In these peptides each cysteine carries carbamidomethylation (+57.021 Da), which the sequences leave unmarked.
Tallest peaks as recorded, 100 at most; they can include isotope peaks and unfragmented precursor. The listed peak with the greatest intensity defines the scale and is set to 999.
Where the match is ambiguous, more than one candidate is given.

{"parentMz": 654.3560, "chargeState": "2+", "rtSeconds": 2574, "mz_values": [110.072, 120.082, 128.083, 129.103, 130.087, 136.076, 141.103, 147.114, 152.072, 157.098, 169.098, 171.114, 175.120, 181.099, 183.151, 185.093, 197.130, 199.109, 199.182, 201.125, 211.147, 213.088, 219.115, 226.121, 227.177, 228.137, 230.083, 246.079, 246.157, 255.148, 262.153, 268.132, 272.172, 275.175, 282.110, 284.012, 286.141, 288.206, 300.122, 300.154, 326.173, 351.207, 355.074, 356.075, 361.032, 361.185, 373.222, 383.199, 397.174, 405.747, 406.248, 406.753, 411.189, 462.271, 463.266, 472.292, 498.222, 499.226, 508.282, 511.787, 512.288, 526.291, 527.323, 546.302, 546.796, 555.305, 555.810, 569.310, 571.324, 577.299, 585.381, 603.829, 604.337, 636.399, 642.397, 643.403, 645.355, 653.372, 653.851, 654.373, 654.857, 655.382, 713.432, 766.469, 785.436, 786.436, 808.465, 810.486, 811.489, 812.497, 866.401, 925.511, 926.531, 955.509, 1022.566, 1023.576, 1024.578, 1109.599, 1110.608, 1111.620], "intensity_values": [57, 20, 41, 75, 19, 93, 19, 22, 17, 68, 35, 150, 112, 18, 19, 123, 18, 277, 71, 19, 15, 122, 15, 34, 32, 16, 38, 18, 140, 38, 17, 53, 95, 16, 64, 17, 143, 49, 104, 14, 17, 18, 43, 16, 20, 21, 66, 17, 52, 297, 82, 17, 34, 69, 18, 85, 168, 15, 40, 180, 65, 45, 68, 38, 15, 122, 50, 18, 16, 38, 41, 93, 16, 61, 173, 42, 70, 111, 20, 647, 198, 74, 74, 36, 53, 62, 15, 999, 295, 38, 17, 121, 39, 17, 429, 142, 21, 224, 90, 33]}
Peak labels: y1 +R = 175.12, y2 +P = 272.17, y3 +T = 373.22, y4 +V = 472.29, y6 +GL = 642.40, y7 +A = 713.43, y8 +P = 810.49, y8^2+ = 405.75, y9 +D = 925.51, y9^2+ = 463.27, y10 +P = 1022.57, y10^2+ = 511.79, y11 +S = 1109.60, y11^2+ = 555.31, y12^2+ +P = 603.83, b2 +TP = 199.11, b3 +S = 286.14, b5 +PD = 498.22, y2-17 = 255.15, y11-18^2+ = 546.30, b2-18 = 181.10, b3-18 = 268.13, a2 = 171.11, p-18^2+ = 645.36, int. PA-28 = 141.10, int. PS-28 = 157.10, int. PA = 169.10, int. PS = 185.09, int. VT = 201.13, int. PD = 213.09, int. PAG = 226.12, int. SPD-18 = 282.11, int. SPD = 300.12, int. PSPD = 397.17, y8^2+ 13C = 406.25, y8^2+ 13C2 = 406.75, b5 13C = 499.23, y10^2+ 13C = 512.29, y11^2+ 13C = 555.81, y6 13C = 643.40, y8 13C = 811.49, y8 13C2 = 812.50, y10 13C = 1023.58, y10 13C2 = 1024.58, y11 13C = 1110.61, y11 13C2 = 1111.62
Likeliest peptide: TPSPDPAGLVTPR - 99%
Mods: none | Mass error: +7.1 ppm | Intensity explained: 67% | Cleavages seen: 11 of 12 | Order not shown by the fragments: G8-L9

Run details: The sample was obtained from Homo sapiens. Tandem mass spectra were obtained by HCD.